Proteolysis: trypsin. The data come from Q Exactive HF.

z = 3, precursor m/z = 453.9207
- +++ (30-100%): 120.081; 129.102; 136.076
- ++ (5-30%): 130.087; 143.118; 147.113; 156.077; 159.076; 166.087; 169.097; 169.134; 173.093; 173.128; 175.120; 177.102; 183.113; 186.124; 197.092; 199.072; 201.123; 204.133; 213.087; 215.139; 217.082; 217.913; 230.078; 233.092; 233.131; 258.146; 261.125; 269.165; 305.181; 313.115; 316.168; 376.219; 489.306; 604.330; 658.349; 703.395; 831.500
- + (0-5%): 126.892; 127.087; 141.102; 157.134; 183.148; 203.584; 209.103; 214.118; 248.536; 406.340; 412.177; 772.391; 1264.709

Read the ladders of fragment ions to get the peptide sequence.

Neutral precursor mass: 1358.740 Da, from m/z 453.9207 at charge 3+.

y series read C-terminus first; origin at water plus a proton (19.018):
y1 147.113: +128.095 = K
y2 204.133: +57.020 = G
y3 305.181: +101.048 = T
y4 376.219: +71.038 = A
y5 489.306: +113.087 = L/I
y6 604.330: +115.024 = D
y7 703.395: +99.065 = V
y8 831.500: +128.105 = K
Going from the last y ion to the whole peptide (MH+): 528.25 = a gap, left open

These singly charged ions give only part of the sequence: <528.25>KVDLATGK. L = Leu or Ile.

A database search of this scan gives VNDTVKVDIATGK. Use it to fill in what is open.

Gap 528.25 -> VNDTV (528.254)
Peptide mass: 1358.741 Da (calculated).

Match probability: 0.99
Assignments: 129.102 y1-18, 147.113 y1, 204.133 y2, 130.087 y1-17, 305.181 y3, 376.219 y4, 604.330 y6, 703.395 y7, 186.124 a2, 831.500 y8, 489.306 y5, 197.092 b2-17, 214.118 b2